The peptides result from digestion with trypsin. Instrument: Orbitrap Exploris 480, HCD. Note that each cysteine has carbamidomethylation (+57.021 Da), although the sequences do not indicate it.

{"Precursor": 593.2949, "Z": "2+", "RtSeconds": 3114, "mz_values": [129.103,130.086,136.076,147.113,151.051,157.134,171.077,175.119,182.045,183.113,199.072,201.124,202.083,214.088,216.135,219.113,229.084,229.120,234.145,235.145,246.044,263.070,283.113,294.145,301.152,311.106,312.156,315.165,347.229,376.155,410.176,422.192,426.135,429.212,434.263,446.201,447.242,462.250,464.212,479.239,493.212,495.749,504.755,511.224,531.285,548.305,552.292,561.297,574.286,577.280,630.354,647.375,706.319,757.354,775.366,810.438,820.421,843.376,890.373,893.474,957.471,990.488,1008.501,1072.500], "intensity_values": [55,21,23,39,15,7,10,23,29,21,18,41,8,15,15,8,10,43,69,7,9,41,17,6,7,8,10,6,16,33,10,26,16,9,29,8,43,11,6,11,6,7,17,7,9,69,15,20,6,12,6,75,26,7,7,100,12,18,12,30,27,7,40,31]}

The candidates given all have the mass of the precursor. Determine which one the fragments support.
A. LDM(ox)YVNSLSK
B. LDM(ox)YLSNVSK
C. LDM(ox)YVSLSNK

A - LDM(ox)YVNSLSK. Matched b and y ions stand at 12 for A, 9 for B and 9 for C.

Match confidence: 0.99
Peaks accounted for: y7 (810.438), y6 (647.375), y2 (234.145), y5 (548.305), y1-H2O (129.103), b2 (229.120), y8-CH4SO++ (447.242), a2 (201.124), int. DM(ox) (263.070), y9-CH4SO (1008.501), y1 (147.113), b3 (376.155), y9 (1072.500), y8-CH4SO (893.474), y4 (434.263), y8 (957.471), immonium Y (136.076), y1-NH3 (130.086), precursor-CH4SO++ (561.297), int. M(ox)Y-CO (283.113), int. DM(ox)Y (426.135), y3 (347.229), y2-H2O (216.135), y8++ (479.239), b3-CH4SO (312.156), int. M(ox)YV (410.176), int. M(ox)Y (311.106), int. NS (202.083), int. VNS (301.152), b7-CH4SO (775.366), int. NSL (315.165), int. YVNS (464.212), y6-NH3 (630.354), b5-CH4SO (574.286)